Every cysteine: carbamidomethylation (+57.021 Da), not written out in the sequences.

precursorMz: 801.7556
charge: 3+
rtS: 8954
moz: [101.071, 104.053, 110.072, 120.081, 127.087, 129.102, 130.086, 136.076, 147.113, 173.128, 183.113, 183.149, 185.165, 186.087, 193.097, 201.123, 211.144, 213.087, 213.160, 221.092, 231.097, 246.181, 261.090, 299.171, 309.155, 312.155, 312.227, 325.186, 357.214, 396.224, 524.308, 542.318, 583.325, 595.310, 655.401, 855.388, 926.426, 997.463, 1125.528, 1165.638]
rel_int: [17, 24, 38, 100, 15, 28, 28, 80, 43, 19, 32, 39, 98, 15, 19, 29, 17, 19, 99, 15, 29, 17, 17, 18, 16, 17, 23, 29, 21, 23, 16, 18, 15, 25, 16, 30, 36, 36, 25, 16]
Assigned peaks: 147.113 y1, 246.181 y2, 595.310 y5, 855.388 y7, 926.426 y8, 997.463 y9, 1125.528 y10, 213.160 b2, 312.227 b3, 542.318 b5, 655.401 b6, 1165.638 b11, 129.102 y1-H2O, 130.086 y1-NH3, 357.214 y3-H2O, 524.308 b5-H2O, 185.165 a2, 173.128 VT-CO internal, 183.113 VT-H2O internal, 183.149 PI-CO internal, 186.087 NA internal, 193.097 GY-CO internal, 201.123 VT internal, 211.144 PI internal, 213.087 DP internal, 221.092 GY internal, 231.097 TE internal, 261.090 ME internal, 299.171 INA internal, 325.186 PIN internal, 396.224 PINA internal, 101.071 imm. Q, 104.053 imm. M, 136.076 imm. Y
Peptide: VIVTEIDPINALQAAMEGYEVK (very high, 99%)
PTMs: none
Monoisotopic mass: 2402.2403 Da
Bonds covered: 12 of 21
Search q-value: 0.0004
Measured neutral mass: 2402.245 Da

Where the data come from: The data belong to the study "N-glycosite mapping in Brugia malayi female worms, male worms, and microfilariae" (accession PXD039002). Source organism: Brugia malayi. Recorded for this sample: material: microfilariae; time: microfilariae; treatment: PNGase F deglycosylation in 18O water; extract: total tryptic peptides (no enrichment). Proteolysis was carried out with trypsin. Acquired on Q Exactive with HCD.